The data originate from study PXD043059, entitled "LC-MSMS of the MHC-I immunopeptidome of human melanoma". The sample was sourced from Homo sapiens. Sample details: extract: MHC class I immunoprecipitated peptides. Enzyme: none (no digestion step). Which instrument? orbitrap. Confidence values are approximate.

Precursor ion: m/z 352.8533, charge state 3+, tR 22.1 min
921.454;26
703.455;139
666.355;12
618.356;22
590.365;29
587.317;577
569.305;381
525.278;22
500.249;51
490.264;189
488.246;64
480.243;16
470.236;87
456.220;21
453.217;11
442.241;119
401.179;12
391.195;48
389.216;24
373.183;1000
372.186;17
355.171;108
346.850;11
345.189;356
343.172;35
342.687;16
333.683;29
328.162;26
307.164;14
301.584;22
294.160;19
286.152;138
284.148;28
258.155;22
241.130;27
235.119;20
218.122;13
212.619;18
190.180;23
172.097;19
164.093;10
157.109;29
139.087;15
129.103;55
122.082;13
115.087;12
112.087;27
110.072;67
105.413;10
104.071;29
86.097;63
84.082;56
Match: RESPPTRDV
Conf.: 99%
PTMs: none
Formula: C43H73N15O16
Theoretical neutral mass: 1055.5360 Da
Backbone bonds with an ion: 5 of 8
Protein match: Pericentrin (PCNT, O95613)
Protein positions: 3247-3255
Species: Homo sapiens
Peaks accounted for: 373.183 b3 | 587.317 y5 | 569.305 y5-H2O | 345.189 a3 | 490.264 y4 | 286.152 b2 | 442.241 a4 | 355.171 b3-H2O | 470.236 b4 | 333.683 y6-H2O++ | 284.148 b5++ | 112.087 Imm-R-NH3 | 921.454 b8-H2O | 389.216 y3 | 258.155 a2 | 294.160 y5++ | 372.186 y3-NH3 | 342.687 y6++ | 666.355 y6-H2O | 346.850 parent-H2O+++